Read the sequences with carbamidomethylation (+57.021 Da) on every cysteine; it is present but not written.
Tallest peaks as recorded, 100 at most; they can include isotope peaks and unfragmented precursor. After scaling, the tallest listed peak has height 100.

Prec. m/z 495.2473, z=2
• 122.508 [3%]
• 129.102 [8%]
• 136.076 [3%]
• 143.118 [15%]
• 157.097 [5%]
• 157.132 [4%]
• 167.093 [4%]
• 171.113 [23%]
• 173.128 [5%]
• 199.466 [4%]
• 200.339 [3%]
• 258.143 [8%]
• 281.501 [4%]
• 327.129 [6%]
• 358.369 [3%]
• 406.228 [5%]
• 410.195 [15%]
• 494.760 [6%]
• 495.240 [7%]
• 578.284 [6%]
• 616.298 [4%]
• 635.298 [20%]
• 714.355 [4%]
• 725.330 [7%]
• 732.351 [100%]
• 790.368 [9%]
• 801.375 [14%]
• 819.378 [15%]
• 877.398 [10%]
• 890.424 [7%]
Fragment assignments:
m/z 129.102: y1-H2O
m/z 143.118: a2
m/z 171.113: b2
m/z 258.143: b3
m/z 327.129: int(PGGD)
m/z 406.228: y4
m/z 410.195: y9^2
m/z 578.284: y6
m/z 635.298: y7
m/z 732.351: y8
m/z 801.375: y9-H2O
m/z 819.378: y9
m/z 890.424: y10
Interpretation: VASPGGDTTGK (near certain, 99%)
Mods: none | Molecular formula: C40H68N12O17 | Mass error: -2.5 ppm | Matched intensity: 74% | Neutral mass: 988.480 Da

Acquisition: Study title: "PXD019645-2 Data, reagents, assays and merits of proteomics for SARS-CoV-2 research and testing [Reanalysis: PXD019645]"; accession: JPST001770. Digestion enzyme: trypsin. Source instrument: Orbitrap Fusion Lumos.